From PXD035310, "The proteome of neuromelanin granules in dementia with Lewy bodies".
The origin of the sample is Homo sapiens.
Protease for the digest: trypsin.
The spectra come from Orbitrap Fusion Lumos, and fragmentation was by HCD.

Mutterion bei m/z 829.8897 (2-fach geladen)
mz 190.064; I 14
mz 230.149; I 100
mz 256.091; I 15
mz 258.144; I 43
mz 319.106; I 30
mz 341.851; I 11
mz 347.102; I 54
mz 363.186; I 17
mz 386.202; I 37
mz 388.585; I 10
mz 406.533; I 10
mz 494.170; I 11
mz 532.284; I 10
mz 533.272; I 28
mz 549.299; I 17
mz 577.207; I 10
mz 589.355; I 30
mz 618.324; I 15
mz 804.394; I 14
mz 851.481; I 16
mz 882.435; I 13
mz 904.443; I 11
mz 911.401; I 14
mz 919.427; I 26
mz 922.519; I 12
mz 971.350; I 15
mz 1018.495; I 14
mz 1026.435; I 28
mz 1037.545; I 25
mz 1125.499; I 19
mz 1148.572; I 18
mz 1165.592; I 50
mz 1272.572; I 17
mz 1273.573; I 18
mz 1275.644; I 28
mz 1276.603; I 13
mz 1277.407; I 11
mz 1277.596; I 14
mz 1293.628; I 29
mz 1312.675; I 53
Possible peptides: {"(+57.02)-C(+57.02)EFQDAYVLLSEK": "65%", "C(+57.02)E(+57.02)FQDAYVLLSEK": "5%", "other": "30%"}
Positional isomers that this scan does not fully resolve.
Explained peaks, taking the likeliest candidate:
y3	363.186
y5	589.355
y7	851.481
y8	922.519
y9	1037.545
y10	1165.592
y11	1312.675
b2	347.102
b3	494.170
b7	971.350
y2-H2O	258.144
y10-NH3	1148.572
a1	190.064
a2	319.106